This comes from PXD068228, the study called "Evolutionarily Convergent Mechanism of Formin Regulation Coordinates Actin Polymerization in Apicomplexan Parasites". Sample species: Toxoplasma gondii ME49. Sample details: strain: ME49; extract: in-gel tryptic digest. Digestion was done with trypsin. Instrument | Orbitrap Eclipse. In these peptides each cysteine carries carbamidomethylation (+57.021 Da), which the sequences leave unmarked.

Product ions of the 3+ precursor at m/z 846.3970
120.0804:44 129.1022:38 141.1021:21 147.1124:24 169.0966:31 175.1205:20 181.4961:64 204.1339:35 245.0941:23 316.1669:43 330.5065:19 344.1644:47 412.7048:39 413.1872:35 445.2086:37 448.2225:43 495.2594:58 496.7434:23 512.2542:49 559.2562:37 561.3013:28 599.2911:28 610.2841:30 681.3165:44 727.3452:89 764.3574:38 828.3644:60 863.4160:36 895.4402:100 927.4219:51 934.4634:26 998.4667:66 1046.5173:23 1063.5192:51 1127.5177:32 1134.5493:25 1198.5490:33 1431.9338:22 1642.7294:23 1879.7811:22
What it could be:
  PAPM(ox)VSQPAPAFEAEAVM(ox)ADGSFGK - 99%
Elemental formula: C111H169N27O37S2; Error: +3.1 ppm; Explained intensity: 80%; Observed mass: 2536.169 Da; Stretches of unproven order: P1-A2, P3-M4, P8-A9, P10-A11, F12-E13, G21-F23
Ions assigned:
| m/z | ion |
|---|---|
| 120.0804 | imm(F) |
| 129.1022 | y1-18 |
| 141.1021 | a2 |
| 147.1124 | y1 |
| 169.0966 | b2 |
| 204.1339 | y2 |
| 245.0941 | internal PM(ox) |
| 316.1669 | internal PAF |
| 344.1644 | internal PM(ox)V |
| 413.1872 | b4 |
| 445.2086 | internal PAFE |
| 495.2594 | y5 |
| 512.2542 | b5 |
| 559.2562 | internal PM(ox)VSQ |
| 599.2911 | b6 |
| 610.2841 | y6 |
| 681.3165 | y7 |
| 727.3452 | b7 |
| 764.3574 | y15-18^2 |
| 828.3644 | y8 |
| 895.4402 | b9 |
| 927.4219 | y9 |
| 934.4634 | y10-64 |
| 998.4667 | y10 |
| 1046.5173 | b11-17 |
| 1063.5192 | b11 |
| 1127.5177 | y11 |
| 1134.5493 | y12-64 |
| 1198.5490 | y12 |
| 1642.7294 | y16 |